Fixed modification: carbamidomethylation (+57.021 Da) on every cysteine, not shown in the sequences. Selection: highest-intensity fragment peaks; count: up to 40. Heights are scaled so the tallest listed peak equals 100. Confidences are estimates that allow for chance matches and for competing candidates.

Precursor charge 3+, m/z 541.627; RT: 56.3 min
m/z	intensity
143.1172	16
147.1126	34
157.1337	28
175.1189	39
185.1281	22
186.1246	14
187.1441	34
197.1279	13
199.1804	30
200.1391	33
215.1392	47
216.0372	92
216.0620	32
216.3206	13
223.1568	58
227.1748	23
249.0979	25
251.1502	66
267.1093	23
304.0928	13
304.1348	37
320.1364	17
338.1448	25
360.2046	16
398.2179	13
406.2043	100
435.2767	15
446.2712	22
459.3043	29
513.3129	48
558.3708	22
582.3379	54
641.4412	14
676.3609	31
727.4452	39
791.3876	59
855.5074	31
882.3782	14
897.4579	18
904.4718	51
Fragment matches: {"175.1189": "y1", "446.2712": "y4", "676.3609": "y6", "791.3876": "y7", "904.4718": "y8", "251.1502": "b2", "582.3379": "b5", "360.2046": "b6++", "223.1568": "a2", "398.2179": "int(IFH)"}
Top candidate: HLAIFHLDTEASIR
ID confidence: 99%
Mods: none; Chemical formula: C73H115N21O21; Matched intensity: 31%; Organism: Bos taurus; Neutral mass: 1621.859 Da

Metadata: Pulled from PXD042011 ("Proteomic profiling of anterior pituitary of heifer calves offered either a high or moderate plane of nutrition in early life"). Material from Bos taurus was analysed. Proteolysis: trypsin. Tandem mass spectra were obtained on Q Exactive HF by means of HCD fragmentation.